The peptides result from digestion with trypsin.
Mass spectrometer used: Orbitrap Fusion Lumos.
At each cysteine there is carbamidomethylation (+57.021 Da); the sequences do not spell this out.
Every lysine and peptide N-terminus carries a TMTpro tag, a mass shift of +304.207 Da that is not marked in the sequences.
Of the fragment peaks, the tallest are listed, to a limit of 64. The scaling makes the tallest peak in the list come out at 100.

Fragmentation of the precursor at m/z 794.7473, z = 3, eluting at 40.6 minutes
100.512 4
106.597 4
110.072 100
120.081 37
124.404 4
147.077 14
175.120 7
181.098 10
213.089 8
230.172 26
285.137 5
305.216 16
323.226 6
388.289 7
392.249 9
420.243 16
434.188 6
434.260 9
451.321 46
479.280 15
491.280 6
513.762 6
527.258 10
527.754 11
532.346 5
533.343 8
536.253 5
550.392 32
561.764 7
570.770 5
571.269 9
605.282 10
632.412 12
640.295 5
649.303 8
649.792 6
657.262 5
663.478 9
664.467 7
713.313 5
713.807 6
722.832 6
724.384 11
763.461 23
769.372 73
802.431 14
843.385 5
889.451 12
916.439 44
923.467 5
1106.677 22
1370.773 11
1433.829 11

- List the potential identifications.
  EGYDFHSSSEFEIVK
Match confidence: secure

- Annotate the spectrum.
  110.072 Imm-H; 120.081 Imm-F; 285.137 internal FH; 305.216 whole tag; 434.260 b(1); 451.321 y(1); 491.280 b(2); 527.258 b(6) 2+; 550.392 y(2); 561.764 b(7)-H2O 2+; 570.770 b(7) 2+; 605.282 b(8)-H2O 2+; 663.478 y(3); 713.313 b(10)-H2O 2+; 769.372 b(4); 916.439 b(5)

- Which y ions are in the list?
  y1, y2 and y3.

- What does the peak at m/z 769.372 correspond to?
  The peak at m/z 769.372 is the ion b(4), which here means the first 4 residues (EGYD), charge 1+.

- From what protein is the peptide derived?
  Alpha-centractin (Actr1a, P61164), residues 201 to 215.

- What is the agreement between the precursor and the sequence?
  The expected m/z is 794.7418, making the error +6.9 ppm.